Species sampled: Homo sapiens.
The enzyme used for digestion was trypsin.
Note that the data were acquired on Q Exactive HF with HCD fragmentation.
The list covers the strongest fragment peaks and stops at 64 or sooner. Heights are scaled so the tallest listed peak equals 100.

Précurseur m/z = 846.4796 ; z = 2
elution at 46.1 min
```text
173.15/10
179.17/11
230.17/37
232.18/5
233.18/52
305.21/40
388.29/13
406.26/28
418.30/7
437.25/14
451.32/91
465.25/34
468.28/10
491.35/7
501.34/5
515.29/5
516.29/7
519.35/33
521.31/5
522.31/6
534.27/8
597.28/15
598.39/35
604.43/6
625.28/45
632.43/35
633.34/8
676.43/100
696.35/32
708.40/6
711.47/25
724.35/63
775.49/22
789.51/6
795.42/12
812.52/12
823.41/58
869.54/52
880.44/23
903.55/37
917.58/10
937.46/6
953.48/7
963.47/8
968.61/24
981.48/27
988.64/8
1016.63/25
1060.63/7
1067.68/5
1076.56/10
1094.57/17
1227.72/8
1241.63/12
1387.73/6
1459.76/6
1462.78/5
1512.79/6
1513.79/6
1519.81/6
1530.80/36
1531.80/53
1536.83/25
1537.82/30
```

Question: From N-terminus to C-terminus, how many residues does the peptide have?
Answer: 9 residues in total.

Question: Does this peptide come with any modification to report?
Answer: Yes. Present: a TMTpro tag on the N-terminus, carbamidomethylation on C1, carbamidomethylation on C2 and a TMTpro tag on K9.

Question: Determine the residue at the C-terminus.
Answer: K = lysine.

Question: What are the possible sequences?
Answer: (tmtpro)-C(cam)C(cam)VVGTLFK(tmtpro)
Certainty: 99%

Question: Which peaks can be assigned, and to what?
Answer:
451.32 y1
724.35 b3
823.41 b4
869.54 y5
625.28 b2
305.21 cleaved tag
598.39 y2
465.25 b1
696.35 a3
981.48 b6
711.47 y3
968.61 y6
880.44 b5
1094.57 b7
597.28 a2
437.25 a1
1241.63 b8
812.52 y4
795.42 a4
1076.56 b7-H2O
1227.72 y8
963.47 b6-H2O
953.48 a6
1067.68 y7